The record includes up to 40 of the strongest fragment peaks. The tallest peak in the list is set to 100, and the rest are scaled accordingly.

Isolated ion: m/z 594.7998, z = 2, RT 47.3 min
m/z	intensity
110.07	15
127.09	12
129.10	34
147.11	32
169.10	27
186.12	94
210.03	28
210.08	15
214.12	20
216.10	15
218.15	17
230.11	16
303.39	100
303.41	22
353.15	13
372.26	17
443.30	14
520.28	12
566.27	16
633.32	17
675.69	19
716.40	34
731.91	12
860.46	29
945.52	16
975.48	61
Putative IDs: {"NVDGSPVTNSAK": "99%"}
Molecular formula: C48H81N15O20 | Theoretical neutral mass: 1187.5782 Da | Intensity explained: 49% | Cleavages seen: 6 of 11 | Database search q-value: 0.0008 | Order not shown by the fragments: N1-V2, G4-S5, P6-V7, T8-S10
Annotated peaks:
147.11	y1
218.15	y2
520.28	y5
716.40	y7
860.46	y9
975.48	y10
214.12	b2
129.10	y1-H2O
186.12	a2
216.10	internal-TN

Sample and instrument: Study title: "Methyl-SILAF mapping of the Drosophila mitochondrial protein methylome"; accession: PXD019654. The specimen is from Drosophila melanogaster. Enzyme used for proteolysis: trypsin. How were the ions fragmented? By HCD.